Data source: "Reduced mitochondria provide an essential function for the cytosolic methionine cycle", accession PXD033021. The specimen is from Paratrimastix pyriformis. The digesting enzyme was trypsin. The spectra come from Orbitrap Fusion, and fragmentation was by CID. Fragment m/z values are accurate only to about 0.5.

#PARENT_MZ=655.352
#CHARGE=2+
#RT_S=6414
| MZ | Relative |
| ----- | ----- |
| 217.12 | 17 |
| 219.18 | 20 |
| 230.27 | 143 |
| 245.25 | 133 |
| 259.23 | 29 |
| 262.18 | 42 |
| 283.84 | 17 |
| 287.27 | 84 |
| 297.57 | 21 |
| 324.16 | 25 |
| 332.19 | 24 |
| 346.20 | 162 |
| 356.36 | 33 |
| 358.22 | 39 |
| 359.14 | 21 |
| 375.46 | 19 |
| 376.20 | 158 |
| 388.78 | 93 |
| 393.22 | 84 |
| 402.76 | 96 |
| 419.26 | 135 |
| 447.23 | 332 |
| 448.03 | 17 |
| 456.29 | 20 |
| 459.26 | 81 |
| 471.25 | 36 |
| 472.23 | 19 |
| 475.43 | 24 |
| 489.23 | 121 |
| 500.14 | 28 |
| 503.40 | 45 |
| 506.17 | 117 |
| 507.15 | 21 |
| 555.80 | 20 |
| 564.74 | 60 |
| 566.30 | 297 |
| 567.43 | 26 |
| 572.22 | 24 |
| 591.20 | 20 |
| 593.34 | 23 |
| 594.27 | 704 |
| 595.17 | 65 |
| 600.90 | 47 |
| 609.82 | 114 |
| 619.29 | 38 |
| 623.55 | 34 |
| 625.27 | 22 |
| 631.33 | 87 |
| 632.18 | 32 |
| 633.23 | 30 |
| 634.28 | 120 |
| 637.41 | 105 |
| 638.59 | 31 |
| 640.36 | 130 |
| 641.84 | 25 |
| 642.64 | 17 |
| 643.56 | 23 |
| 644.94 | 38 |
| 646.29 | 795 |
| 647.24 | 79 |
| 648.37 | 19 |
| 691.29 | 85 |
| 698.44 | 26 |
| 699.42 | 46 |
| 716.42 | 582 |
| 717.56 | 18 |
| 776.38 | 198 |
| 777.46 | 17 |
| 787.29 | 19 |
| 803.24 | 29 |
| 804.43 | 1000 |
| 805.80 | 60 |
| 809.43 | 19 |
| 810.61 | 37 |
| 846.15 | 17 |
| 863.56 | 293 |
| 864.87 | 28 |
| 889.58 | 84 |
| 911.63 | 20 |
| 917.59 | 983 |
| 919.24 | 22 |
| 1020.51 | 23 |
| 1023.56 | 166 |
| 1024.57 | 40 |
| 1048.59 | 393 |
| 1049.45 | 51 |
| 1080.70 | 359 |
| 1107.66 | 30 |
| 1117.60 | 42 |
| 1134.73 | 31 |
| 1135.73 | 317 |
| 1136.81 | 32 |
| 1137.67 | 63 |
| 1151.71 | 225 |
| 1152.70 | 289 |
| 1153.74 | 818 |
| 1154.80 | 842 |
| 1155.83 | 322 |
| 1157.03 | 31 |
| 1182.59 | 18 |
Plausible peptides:
1. (+229.16)-GC(+57.02)FPILMSR (99%)
Mods: a TMT 6/10/11-plex tag on the N-terminus and carbamidomethylation on C2; Molecular formula: C55[13C]4H97N14[15N]O14S2; Theoretical neutral mass: 1308.6885 Da; Intensity explained: 55%
Fragment assignments:
mz,ion
259.23,a1
262.18,y2
287.27,b1
376.20,y3-17
393.22,y3
419.26,a2
447.23,b2
448.03,b2 13C
489.23,y4-17
506.17,y4
507.15,y4 13C
566.30,a3
594.27,b3
595.17,b3 13C
646.29,parent-18^2
691.29,b4
698.44,y6-18
699.42,y6-17
716.42,y6
717.56,y6 13C
804.43,b5
863.56,y7
889.58,a6
917.59,b6
1023.56,y8
1024.57,y8 13C
1048.59,b7
1049.45,b7 13C
1107.66,a8
1117.60,b8-18
1135.73,b8
1136.81,b8 13C